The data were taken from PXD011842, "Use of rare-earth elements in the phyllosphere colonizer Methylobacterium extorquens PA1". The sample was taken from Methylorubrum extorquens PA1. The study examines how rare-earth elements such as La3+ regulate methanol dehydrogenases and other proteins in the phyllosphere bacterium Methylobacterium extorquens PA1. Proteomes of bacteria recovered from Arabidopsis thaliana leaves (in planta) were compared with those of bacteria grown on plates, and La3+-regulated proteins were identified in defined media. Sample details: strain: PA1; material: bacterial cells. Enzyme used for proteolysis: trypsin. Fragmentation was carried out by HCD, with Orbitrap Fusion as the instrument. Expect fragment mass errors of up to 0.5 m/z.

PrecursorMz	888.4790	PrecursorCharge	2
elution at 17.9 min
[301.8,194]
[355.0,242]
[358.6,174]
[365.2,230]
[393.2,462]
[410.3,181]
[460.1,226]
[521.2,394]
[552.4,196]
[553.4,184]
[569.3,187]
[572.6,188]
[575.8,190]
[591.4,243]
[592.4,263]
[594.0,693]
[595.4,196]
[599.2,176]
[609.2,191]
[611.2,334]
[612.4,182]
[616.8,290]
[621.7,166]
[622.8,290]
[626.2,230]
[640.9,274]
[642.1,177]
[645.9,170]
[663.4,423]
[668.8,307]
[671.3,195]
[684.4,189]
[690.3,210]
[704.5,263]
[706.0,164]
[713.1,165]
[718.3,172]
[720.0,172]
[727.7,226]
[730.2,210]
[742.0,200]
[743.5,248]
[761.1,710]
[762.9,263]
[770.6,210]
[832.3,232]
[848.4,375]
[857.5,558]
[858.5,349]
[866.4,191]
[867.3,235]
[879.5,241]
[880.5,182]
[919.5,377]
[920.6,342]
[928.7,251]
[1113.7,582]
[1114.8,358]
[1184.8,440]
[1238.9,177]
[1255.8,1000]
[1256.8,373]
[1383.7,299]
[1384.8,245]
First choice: AAIHQAAGQAPATKGDRL - 0.99
Modified residues: none
Elemental formula: C75H126N26O24
Theoretical neutral mass: 1774.9438 Da
Bonds covered: 7 of 17
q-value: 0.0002
Measured neutral mass: 1774.943 Da
Residues whose order the peaks leave open: A1-I3, G8-Q9, P11-L18
Fragment matches:
ion	m/z
y8+	857.5
y9+	928.7
y11+	1113.7
y12+	1184.8
y13+	1255.8
y14+	1383.7
y15++	761.1
b4+	393.2
b5+	521.2
b6+	592.4
b7+	663.4
b9+	848.4
b10+	919.5
y7-NH3+	743.5
p-H2O++	879.5
y8+ 13C	858.5
y11+ 13C	1114.8
y13+ 13C	1256.8
y14+ 13C	1384.8